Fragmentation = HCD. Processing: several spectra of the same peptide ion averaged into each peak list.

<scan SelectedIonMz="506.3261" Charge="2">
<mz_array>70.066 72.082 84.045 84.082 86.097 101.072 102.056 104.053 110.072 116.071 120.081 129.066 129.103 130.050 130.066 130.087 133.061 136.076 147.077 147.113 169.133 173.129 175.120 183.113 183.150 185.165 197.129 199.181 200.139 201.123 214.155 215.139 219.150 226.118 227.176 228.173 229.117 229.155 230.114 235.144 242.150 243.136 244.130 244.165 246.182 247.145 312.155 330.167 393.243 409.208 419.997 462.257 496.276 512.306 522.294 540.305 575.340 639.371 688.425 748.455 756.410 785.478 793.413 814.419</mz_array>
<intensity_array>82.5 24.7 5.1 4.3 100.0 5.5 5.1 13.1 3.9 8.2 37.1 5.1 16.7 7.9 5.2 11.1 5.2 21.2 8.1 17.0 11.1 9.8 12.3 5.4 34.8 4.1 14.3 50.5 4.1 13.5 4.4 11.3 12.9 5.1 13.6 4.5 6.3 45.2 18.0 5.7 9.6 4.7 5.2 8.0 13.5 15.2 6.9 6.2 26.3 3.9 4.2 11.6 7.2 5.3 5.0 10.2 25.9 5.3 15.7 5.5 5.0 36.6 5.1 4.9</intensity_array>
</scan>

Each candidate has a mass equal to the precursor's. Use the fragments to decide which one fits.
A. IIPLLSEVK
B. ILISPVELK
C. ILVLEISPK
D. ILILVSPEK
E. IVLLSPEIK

A: IIPLLSEVK. Series b and y, matched ions: 8 for A, 4 for B, 5 for C, 4 for D and 1 for E.

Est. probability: 99%
What each peak is:
y1 +K	147.113
y2 +V	246.182
y4 +SE	462.257
y5 +L	575.340
y6 +L	688.425
y7 +P	785.478
y7^2	393.243
b2 +II	227.176
y1-H2O	129.103
y1-NH3	130.087
y2-H2O	228.173
y2-NH3	229.155
b7-H2O	748.455
a2	199.181
internal-LS-CO	173.129
internal-LS-H2O	183.113
internal-LS	201.123
internal-EV	229.117
internal-LSE-H2O	312.155
internal-LSE	330.167
internal-PLLSE	540.305
internal-PLLSEV	639.371
Imm-P	70.066
Imm-V	72.082
Imm-E-H2O	84.045
Imm-K-NH3	84.082
Imm-L/I	86.097
Imm-E	102.056